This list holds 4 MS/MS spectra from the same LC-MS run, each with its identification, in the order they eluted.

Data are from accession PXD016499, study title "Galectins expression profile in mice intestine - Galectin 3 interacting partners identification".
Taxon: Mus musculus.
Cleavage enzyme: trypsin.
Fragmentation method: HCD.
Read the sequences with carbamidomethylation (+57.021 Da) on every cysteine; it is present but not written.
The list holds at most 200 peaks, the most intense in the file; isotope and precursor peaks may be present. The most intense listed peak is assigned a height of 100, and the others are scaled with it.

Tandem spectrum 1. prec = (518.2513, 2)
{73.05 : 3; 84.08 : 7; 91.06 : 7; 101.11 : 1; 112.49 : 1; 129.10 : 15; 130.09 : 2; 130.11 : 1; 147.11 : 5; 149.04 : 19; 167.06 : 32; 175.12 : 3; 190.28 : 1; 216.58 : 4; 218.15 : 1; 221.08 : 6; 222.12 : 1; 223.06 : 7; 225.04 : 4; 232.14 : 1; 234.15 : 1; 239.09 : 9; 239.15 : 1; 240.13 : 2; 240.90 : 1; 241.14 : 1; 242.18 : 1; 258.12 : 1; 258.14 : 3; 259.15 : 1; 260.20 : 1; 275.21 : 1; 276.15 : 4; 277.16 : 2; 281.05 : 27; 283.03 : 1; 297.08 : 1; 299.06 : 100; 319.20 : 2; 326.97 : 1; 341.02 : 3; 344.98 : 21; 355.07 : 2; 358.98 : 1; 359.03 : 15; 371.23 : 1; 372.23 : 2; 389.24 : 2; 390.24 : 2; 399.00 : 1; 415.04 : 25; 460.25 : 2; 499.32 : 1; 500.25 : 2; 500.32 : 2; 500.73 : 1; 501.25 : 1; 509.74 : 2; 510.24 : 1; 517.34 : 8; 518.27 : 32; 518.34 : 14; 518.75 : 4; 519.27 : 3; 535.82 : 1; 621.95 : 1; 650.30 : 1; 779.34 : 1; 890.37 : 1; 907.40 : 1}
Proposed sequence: KQESEDTAK
Estimated confidence: 0.90
Runners-up: n/a
From protein: Tyrosine-protein phosphatase non-receptor type 6 (Ptpn6, P29351)
Fragment assignments:
| m/z | ion |
|---|---|
| 147.11 | y1 +K |
| 218.15 | y2 +A |
| 319.20 | y3 +T |
| 650.30 | y6 +SED |
| 779.34 | y7 +E |
| 907.40 | y8 +Q |
| 129.10 | y1-H2O |
| 130.09 | y1-NH3 |
| 890.37 | y8-NH3 |
| 239.15 | b2-H2O |
| 240.13 | b2-NH3 |
| 101.11 | a1 |
| 509.74 | precursor-NH3++ |
| 84.08 | immonium K-NH3 |
| 130.11 | y1-H2O 13C |
| 241.14 | b2-NH3 13C |
| 510.24 | precursor-NH3++ 13C |

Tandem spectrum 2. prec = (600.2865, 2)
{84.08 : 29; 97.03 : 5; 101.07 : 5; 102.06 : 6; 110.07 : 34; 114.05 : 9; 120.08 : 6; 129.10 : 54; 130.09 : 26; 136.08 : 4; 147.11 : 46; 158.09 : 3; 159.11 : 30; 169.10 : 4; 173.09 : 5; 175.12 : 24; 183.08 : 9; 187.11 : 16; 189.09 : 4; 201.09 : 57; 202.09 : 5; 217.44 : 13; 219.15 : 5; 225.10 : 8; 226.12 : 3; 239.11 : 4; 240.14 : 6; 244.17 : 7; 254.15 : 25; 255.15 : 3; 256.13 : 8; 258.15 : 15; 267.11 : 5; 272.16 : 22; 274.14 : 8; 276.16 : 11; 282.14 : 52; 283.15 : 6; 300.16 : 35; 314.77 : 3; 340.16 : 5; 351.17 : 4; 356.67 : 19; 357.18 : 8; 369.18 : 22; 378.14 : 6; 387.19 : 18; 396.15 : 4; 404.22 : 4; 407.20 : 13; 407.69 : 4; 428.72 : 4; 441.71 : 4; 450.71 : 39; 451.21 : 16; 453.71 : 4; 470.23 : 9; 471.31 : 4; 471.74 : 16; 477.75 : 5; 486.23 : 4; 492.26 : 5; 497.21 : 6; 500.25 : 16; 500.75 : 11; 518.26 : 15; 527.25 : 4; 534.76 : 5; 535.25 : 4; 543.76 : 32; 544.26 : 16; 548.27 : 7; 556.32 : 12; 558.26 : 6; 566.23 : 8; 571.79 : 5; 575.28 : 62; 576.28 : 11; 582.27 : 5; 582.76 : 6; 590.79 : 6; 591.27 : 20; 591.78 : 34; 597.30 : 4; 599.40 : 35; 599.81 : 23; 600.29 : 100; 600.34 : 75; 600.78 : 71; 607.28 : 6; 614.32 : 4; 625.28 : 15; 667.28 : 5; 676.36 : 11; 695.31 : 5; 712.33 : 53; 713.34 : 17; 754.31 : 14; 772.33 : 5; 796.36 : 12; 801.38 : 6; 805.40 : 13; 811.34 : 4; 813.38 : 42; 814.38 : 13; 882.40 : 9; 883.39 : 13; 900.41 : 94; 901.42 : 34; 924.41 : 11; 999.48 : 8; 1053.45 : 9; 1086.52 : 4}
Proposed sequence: [Acetyl]-ASVSTHGNQEK
Estimated confidence: 0.99
Runners-up: n/a
From protein: OCIA domain-containing protein 2 (Ociad2, Q9D8W7)
Fragment assignments:
| m/z | ion |
|---|---|
| 147.11 | y1 +K |
| 276.16 | y2 +E |
| 404.22 | y3 +Q |
| 518.26 | y4 +N |
| 575.28 | y5 +G |
| 712.33 | y6 +H |
| 356.67 | y6++ |
| 813.38 | y7 +T |
| 407.20 | y7++ |
| 900.41 | y8 +S |
| 450.71 | y8++ |
| 999.48 | y9 +V |
| 500.25 | y9++ |
| 1086.52 | y10 +S |
| 543.76 | y10++ |
| 114.05 | b1 +[Acetyl]-A |
| 201.09 | b2 +S |
| 300.16 | b3 +V |
| 387.19 | b4 +S |
| 796.36 | b8 |
| 924.41 | b9 +Q |
| 1053.45 | b10 +E |
| 129.10 | y1-H2O |
| 130.09 | y1-NH3 |
| 258.15 | y2-H2O |
| 558.26 | y5-NH3 |
| 695.31 | y6-NH3 |
| 882.40 | y8-H2O |
| 883.39 | y8-NH3 |
| 441.71 | y8-H2O++ |
| 534.76 | y10-H2O++ |
| 535.25 | y10-NH3++ |
| 183.08 | b2-H2O |
| 282.14 | b3-H2O |
| 369.18 | b4-H2O |
| 470.23 | b5-H2O |
| 607.28 | b6-H2O |
| 173.09 | a2 |
| 272.16 | a3 |
| 591.27 | precursor-H2O++ |
| 591.78 | precursor-NH3++ |
| 600.29 | precursor++ |
| 159.11 | internal SV-CO |
| 169.10 | internal SV-H2O |
| 187.11 | internal SV |
| 189.09 | internal ST |
| 239.11 | internal TH |
| 256.13 | internal SVS-H2O |
| 274.14 | internal SVS |
| 84.08 | immonium K-NH3 |
| 101.07 | immonium Q |
| 102.06 | immonium E |
| 110.07 | immonium H |
| 202.09 | b2 13C |
| 283.15 | b3-H2O 13C |
| 357.18 | y6++ 13C |
| 407.69 | y7++ 13C |
| 451.21 | y8++ 13C |
| 500.75 | y9++ 13C |
| 576.28 | y5 13C |
| 713.34 | y6 13C |
| 814.38 | y7 13C |
| 901.42 | y8 13C |

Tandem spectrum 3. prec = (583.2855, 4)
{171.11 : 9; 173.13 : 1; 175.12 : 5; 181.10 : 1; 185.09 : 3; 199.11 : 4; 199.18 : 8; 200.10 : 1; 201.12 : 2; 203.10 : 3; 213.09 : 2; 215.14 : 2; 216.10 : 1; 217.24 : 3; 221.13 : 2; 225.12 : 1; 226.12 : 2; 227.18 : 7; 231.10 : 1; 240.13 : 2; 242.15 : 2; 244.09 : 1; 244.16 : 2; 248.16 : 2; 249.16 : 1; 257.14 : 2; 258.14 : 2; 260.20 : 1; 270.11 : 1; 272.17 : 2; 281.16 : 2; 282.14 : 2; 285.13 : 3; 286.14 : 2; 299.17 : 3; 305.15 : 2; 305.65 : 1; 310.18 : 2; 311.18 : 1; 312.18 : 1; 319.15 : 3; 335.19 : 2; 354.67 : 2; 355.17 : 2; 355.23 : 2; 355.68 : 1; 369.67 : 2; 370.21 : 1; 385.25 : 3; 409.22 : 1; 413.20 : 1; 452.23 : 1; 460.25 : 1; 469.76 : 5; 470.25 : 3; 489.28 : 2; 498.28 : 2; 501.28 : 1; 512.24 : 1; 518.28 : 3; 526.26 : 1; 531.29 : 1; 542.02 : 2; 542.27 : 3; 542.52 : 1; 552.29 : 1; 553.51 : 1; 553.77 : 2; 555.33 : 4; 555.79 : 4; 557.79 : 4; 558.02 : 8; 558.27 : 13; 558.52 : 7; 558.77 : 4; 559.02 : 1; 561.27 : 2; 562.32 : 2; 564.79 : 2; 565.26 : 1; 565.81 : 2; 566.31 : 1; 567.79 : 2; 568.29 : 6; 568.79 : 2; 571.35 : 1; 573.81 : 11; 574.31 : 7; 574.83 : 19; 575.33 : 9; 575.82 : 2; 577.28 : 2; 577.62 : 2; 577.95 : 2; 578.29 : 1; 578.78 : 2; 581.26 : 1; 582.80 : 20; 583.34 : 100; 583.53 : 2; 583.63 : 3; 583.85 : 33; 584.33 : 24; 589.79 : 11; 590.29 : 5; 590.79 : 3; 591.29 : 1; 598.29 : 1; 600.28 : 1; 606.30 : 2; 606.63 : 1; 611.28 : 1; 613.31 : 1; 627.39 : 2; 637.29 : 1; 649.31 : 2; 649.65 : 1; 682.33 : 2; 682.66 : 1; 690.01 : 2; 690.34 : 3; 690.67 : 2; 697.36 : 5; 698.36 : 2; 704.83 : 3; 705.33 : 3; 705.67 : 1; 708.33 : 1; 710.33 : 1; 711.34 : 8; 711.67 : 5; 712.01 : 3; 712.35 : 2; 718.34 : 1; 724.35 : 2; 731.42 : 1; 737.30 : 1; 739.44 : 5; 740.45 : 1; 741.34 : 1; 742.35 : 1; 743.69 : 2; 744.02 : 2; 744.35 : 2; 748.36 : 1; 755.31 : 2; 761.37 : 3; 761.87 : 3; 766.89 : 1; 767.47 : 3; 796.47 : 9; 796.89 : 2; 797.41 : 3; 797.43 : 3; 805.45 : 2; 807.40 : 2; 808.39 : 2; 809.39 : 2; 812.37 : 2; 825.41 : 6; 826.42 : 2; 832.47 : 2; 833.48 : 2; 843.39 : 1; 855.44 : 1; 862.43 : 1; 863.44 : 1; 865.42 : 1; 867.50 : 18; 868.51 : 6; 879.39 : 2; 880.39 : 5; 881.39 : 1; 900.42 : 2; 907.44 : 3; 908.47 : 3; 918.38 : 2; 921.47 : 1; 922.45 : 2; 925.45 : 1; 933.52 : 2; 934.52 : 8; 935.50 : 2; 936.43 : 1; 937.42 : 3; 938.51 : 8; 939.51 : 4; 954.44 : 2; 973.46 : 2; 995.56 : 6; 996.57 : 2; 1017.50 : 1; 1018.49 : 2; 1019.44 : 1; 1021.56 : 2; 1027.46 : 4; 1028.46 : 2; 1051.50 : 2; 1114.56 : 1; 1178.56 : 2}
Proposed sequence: TPSVESHALTEPM[Oxidation]EDKNISTK
Estimated confidence: 0.99
Runners-up: n/a
From protein: Myosin XVB (Myo15b, I7HPW8)
Fragment assignments:
| m/z | ion |
|---|---|
| 248.16 | y2 +TK |
| 335.19 | y3 +S |
| 562.32 | y5 +NI |
| 805.45 | y7 +DK |
| 1178.56 | y10 +PM[Oxidation]E |
| 589.79 | y10++ |
| 704.83 | y12++ +TE |
| 761.37 | y13++ +L |
| 796.89 | y14++ +A |
| 865.42 | y15++ +H |
| 577.28 | y15+++ |
| 606.30 | y16+++ +S |
| 973.46 | y17++ +E |
| 649.31 | y17+++ |
| 682.33 | y18+++ +V |
| 711.34 | y19+++ +S |
| 743.69 | y20+++ +P |
| 558.02 | y20++++ |
| 199.11 | b2 +TP |
| 369.67 | b7++ |
| 922.45 | b9 +AL |
| 557.79 | y10-CH4SO++ |
| 900.42 | y16-NH3++ |
| 181.10 | b2-H2O |
| 171.11 | a2 |
| 258.14 | a3 |
| 578.78 | precursor-H2O++++ |
| 409.22 | internal SHAL |
| 413.20 | internal PSVE |
| 637.29 | internal PSVESH |
| 558.27 | y20++++ 13C |
| 558.52 | y20++++ 13C2 |
| 558.77 | y20++++ 13C3 |
| 577.62 | y15+++ 13C |
| 577.95 | y15+++ 13C2 |
| 578.29 | y15+++ 13C3 |
| 590.29 | y10++ 13C |
| 590.79 | y10++ 13C2 |
| 591.29 | y10++ 13C3 |
| 606.63 | y16+++ 13C |
| 649.65 | y17+++ 13C |
| 682.66 | y18+++ 13C |
| 705.33 | y12++ 13C |
| 711.67 | y19+++ 13C |
| 712.01 | y19+++ 13C2 |
| 712.35 | y19+++ 13C3 |
| 744.02 | y20+++ 13C |
| 744.35 | y20+++ 13C2 |
| 761.87 | y13++ 13C |

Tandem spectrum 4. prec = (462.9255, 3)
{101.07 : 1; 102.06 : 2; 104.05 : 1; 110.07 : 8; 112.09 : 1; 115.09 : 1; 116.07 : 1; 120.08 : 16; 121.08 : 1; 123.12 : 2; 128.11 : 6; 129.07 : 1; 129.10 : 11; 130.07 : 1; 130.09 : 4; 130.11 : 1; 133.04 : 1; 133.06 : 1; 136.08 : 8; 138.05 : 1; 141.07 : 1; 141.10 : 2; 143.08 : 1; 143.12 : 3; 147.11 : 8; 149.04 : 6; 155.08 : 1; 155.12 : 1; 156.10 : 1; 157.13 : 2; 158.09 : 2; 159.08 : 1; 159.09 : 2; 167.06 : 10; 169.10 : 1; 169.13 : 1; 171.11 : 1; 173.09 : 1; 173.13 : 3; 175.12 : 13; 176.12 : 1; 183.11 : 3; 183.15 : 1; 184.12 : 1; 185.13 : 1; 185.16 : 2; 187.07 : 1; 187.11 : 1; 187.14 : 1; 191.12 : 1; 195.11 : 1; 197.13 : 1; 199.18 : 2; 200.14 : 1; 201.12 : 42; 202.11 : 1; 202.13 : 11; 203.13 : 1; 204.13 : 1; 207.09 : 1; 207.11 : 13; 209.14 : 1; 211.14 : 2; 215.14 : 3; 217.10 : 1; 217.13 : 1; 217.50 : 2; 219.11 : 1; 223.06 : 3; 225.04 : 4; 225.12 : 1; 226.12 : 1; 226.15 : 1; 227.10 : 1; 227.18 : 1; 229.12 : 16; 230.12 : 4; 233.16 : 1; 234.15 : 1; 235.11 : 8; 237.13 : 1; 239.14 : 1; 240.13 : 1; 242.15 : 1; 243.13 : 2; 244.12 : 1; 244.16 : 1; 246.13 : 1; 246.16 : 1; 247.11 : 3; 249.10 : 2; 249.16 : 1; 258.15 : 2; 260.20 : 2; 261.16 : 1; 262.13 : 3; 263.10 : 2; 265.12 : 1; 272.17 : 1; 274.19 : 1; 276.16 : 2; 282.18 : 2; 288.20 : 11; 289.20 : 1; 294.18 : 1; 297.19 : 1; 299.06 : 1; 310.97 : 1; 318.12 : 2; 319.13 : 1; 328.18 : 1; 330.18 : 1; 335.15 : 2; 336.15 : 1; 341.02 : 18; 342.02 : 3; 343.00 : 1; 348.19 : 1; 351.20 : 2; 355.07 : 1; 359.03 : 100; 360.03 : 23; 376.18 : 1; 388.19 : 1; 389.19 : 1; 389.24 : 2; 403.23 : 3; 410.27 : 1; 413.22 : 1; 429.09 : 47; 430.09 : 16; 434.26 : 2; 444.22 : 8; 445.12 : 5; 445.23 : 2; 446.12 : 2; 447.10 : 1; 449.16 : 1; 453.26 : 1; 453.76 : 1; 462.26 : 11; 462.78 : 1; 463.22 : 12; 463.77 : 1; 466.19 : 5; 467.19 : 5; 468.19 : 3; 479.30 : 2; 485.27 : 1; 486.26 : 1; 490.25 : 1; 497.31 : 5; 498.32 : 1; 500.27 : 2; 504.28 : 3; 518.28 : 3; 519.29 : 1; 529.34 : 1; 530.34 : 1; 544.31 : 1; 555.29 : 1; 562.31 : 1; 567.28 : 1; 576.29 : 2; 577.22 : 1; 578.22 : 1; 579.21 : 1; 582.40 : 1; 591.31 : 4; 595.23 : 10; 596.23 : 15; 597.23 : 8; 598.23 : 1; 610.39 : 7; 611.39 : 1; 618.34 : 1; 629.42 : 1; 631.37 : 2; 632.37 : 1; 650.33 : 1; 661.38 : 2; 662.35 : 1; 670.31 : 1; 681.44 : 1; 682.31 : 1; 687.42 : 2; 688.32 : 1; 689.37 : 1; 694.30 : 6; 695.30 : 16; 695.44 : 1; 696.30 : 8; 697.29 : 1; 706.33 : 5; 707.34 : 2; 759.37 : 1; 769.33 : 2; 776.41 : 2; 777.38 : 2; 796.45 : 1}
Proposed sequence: KPAISLADSTDLR
Estimated confidence: 0.90
Runners-up: n/a
From protein: Striatin-interacting protein 1 (Strip1, Q8C079)
Fragment assignments:
| m/z | ion |
|---|---|
| 175.12 | y1 +R |
| 288.20 | y2 +L |
| 403.23 | y3 +D |
| 504.28 | y4 +T |
| 591.31 | y5 +S |
| 706.33 | y6 +D |
| 777.38 | y7 +A |
| 389.19 | y7++ |
| 226.15 | b2 +KP |
| 297.19 | b3 +A |
| 410.27 | b4 +I |
| 497.31 | b5 +S |
| 249.16 | b5++ |
| 610.39 | b6 +L |
| 681.44 | b7 +A |
| 796.45 | b8 +D |
| 158.09 | y1-NH3 |
| 486.26 | y4-H2O |
| 688.32 | y6-H2O |
| 759.37 | y7-H2O |
| 197.13 | b4-NH3++ |
| 479.30 | b5-H2O |
| 582.40 | a6 |
| 112.09 | immonium R-NH3 |
| 176.12 | y1 13C |
| 289.20 | y2 13C |
| 498.32 | b5 13C |
| 611.39 | b6 13C |
| 707.34 | y6 13C |
Apparently also in the isolation window: DLVEMCR (2+, m/z 461.71): b2 229.12, b3 328.18, y2 335.15, y3 466.19, y4 595.23, y5 694.30